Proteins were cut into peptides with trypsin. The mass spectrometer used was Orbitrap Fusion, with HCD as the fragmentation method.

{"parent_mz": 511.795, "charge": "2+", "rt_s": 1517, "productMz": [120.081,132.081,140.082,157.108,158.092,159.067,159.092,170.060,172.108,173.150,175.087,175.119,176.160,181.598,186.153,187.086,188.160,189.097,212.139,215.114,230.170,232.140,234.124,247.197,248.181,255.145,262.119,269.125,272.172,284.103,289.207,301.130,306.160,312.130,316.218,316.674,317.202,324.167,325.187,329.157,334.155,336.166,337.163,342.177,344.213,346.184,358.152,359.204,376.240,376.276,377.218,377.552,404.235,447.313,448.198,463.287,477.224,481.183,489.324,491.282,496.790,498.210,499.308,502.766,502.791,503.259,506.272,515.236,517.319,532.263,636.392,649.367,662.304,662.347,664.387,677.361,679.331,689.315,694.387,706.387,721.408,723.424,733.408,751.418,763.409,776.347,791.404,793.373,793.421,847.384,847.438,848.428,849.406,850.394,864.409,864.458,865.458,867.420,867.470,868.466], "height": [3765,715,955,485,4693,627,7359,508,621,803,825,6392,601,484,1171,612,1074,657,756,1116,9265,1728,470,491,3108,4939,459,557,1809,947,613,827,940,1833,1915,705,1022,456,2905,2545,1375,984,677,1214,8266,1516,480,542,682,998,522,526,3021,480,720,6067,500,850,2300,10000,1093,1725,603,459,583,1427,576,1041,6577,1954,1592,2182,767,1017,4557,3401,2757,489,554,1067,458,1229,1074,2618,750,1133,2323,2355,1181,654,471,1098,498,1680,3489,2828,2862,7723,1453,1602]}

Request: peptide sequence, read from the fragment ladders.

The precursor at m/z 511.795, charge 2+, has a neutral mass of 1021.575 Da.

y series, read from the C-terminus, beginning at water plus a proton (19.018):
y1 175.119: +156.101 = R
y2 272.172: +97.053 = P
y3 359.204: +87.032 = S
y4 506.272: +147.068 = F
y6 706.387: +200.115 = a gap (could be L/I + S, or T + V, in either order)
From the last y ion up to MH+: 316.20 = S with the terminal +229.16

Starting from a proton (1.007), the b series reads from the N-terminus:
b1 317.202: +316.195 = S with the terminal +229.16
b2 404.235: +87.033 = S
b3 517.319: +113.084 = L/I
b4 664.387: +147.068 = F
b5 751.418: +87.031 = S
Remaining mass between the last b ion and MH+ - H2O: 253.15 = a gap (could be P + R, in either order)

The spectrum is assigned to (+229.16)-SSLFSPR, calculated mass 1021.576 Da. The steps do not tell L from I, so the letters chosen there are not shown by the ladders.

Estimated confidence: 0.98
Peak annotations: 230.170 [whole tag]; 517.319 [b3]; 175.119 [y1]; 255.145 [y2-NH3]; 158.092 [y1-NH3]; 664.387 [b4]; 120.081 [imm(F)]; 404.235 [b2]; 751.418 [b5]; 489.324 [a3]; 272.172 [y2]; 636.392 [a4]; 723.424 [a5]; 342.177 [y3-NH3]; 733.408 [b5-H2O]; 706.387 [y6]; 317.202 [b1]; 376.240 [a2]; 289.207 [a1]; 499.308 [b3-H2O]; 502.791 [precursor-H2O++]; 506.272 [y4]; 359.204 [y3]; 157.108 [y1-H2O]